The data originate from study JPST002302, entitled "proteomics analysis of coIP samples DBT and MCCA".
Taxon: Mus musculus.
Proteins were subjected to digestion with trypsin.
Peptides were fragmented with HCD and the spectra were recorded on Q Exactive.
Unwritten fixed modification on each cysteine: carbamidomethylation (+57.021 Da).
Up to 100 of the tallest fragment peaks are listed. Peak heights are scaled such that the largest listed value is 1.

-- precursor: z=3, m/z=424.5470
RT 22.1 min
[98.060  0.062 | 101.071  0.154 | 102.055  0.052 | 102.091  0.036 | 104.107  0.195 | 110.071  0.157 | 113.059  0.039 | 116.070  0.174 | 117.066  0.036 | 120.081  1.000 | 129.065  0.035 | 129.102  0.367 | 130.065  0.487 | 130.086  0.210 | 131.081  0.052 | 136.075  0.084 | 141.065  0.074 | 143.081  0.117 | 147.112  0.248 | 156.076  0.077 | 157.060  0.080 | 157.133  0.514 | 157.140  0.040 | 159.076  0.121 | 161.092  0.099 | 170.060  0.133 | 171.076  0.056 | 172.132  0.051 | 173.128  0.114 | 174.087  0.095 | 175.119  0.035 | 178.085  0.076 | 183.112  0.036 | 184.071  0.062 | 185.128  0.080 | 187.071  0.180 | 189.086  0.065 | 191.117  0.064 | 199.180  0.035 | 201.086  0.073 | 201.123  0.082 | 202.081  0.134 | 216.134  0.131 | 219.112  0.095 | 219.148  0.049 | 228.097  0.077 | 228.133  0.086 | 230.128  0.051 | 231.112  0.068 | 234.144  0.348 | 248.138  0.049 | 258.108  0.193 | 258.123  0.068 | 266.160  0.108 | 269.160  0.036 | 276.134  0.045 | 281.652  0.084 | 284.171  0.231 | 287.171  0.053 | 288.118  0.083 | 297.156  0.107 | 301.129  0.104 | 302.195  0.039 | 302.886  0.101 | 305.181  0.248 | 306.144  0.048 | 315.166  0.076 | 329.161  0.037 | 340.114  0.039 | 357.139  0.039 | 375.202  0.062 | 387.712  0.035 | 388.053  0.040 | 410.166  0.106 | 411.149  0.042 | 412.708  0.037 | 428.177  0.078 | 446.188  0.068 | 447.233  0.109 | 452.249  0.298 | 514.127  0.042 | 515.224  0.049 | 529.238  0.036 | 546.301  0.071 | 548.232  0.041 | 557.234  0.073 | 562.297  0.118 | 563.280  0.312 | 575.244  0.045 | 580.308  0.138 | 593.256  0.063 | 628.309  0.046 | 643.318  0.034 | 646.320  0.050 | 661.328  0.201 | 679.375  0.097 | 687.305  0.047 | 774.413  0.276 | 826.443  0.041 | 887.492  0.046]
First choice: STGEAFVQFASK (0.99)
Mass error: -0.2 ppm | Explained intensity: 43% | Backbone bonds with an ion: 8 of 11 | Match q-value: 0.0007 | From protein: Heterogeneous nuclear ribonucleoprotein H3 (Hnrnph3, D3Z3N4) | Protein positions: 56-67 | Protein's organism: Mus musculus | Precursor neutral mass: 1270.619 Da
Fragment matches:
m/z 101.071: imm(Q)
m/z 102.055: imm(E)
m/z 120.081: imm(F)
m/z 129.102: y_1-H2O
m/z 130.086: y_1-NH3
m/z 147.112: y_1
m/z 161.092: a_2
m/z 171.076: b_2-H2O
m/z 189.086: b_2
m/z 216.134: y_2-H2O
m/z 228.097: b_3-H2O
m/z 234.144: y_2
m/z 258.108: internal GEA
m/z 281.652: y_5-H2O^2
m/z 287.171: y_3-H2O
m/z 288.118: internal TGE
m/z 305.181: y_3
m/z 306.144: internal FAS
m/z 357.139: b_4-H2O
m/z 375.202: internal FVQ
m/z 428.177: b_5-H2O
m/z 446.188: b_5
m/z 452.249: y_4
m/z 562.297: y_5-H2O
m/z 563.280: y_5-NH3
m/z 575.244: b_6-H2O
m/z 580.308: y_5
m/z 593.256: b_6
m/z 679.375: y_6
m/z 826.443: y_7